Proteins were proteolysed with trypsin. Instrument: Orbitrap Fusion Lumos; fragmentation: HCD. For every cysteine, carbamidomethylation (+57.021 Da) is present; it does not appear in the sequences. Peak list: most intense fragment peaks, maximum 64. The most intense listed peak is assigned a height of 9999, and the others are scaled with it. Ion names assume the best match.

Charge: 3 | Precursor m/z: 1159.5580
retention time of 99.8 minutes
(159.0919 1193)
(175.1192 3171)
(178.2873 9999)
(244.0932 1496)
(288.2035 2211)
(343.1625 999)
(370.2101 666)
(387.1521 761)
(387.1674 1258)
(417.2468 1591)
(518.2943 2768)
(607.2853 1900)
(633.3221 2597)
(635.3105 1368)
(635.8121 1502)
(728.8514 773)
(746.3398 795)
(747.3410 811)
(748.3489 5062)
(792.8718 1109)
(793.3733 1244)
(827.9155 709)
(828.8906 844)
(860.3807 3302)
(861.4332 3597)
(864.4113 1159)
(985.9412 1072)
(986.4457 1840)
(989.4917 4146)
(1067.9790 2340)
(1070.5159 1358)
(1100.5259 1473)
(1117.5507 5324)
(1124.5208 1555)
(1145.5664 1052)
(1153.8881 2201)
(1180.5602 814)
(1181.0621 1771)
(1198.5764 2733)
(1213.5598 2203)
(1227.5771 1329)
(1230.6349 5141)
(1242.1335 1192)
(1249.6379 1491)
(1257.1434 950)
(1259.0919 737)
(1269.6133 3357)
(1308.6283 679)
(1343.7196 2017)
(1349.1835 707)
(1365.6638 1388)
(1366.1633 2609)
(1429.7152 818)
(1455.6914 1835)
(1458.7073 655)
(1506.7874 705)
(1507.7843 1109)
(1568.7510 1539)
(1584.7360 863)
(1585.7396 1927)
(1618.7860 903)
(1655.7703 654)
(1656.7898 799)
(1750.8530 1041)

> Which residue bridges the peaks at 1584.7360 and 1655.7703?
Peak-to-peak difference 71.0343; matches alanine (A), residue mass 71.0371.

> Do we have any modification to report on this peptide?
No modifications to list.

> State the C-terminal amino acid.
It is arginine (R).

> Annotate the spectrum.
imm. W = 159.09, y1 = 175.12, y2 = 288.20, int(LQQ) = 370.21, int(EAAD) = 387.15, int(AWE) = 387.17, y3 = 417.25, y4 = 518.29, y5 = 633.32, b7 = 746.34, y6 = 748.35, b8 = 860.38, y7 = 861.43, y8 = 989.49, b10 = 1070.52, y9-NH3 = 1100.53, y9 = 1117.55, precursor-NH3^3 = 1153.89, b11-H2O = 1180.56, b11 = 1198.58, y10 = 1230.63, b12 = 1269.61, y11 = 1343.72, y23^2 = 1366.16, b13 = 1455.69, y12 = 1506.79, y12 iso1 = 1507.78, b14 = 1584.74, y13-NH3 = 1618.79, b15 = 1655.77, y29-NH3^2 = 1656.79, y14 = 1750.85

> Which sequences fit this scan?
FPATDDVNPLQAWEAADEYLLQQLDDTEIR - firm, 98%

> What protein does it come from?
Ribosomal RNA large subunit methyltransferase G (rlmG, Q8XAK8), residues 16 to 45.